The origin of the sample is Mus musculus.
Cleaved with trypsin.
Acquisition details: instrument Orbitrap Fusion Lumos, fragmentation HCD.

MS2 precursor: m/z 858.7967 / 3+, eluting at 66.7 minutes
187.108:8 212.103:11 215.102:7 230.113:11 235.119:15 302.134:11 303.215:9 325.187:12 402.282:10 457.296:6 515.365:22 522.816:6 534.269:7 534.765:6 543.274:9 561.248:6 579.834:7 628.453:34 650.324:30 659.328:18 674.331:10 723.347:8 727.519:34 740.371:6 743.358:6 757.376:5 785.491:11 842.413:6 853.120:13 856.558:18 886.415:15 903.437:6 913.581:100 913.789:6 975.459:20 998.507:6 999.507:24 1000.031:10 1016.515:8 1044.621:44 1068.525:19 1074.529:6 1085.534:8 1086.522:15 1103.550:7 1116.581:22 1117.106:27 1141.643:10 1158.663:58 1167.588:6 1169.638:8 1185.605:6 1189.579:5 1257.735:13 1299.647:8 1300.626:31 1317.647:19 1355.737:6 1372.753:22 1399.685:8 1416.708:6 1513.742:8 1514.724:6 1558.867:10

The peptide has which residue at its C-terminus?
It is lysine (K).

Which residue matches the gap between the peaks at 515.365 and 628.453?
The match is leucine or isoleucine (L/I): gap 113.088, residue mass 113.084.

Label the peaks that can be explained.
internal SV (187.108); b2-H2O (212.103); internal VD (215.102); b2 (230.113); internal PH (235.119); internal SVD (302.134); y2 (303.215); b3-H2O (325.187); y3 (402.282); y8^2 (457.296); y4 (515.365); y9^2 (522.816); b9-H2O^2 (543.274); internal PHYY (561.248); y10^2 (579.834); y5 (628.453); b11-H2O^2 (650.324); b11^2 (659.328); internal PHYYL (674.331); b6-NH3 (723.347); y6 (727.519); b6 (740.371); b13-NH3^2 (757.376); p-NH3^3 (853.120); y7 (856.558); b7-NH3 (886.415); b7 (903.437); y8 (913.581); b8-H2O (998.507); b8-NH3 (999.507); b8 (1016.515); y9 (1044.621); b9-H2O (1085.534); b9-NH3 (1086.522); b9 (1103.550); y19^2 (1116.581); y10-NH3 (1141.643); y10 (1158.663); b10-NH3 (1185.605); y11 (1257.735); b11-H2O (1299.647); b11-NH3 (1300.626); b11 (1317.647); y12-NH3 (1355.737); y12 (1372.753); b12-NH3 (1399.685); b12 (1416.708); b13-NH3 (1513.742); y14 (1558.867)

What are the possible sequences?
  QTIPHYYLSVDVNMGEVLLVRK, 0.99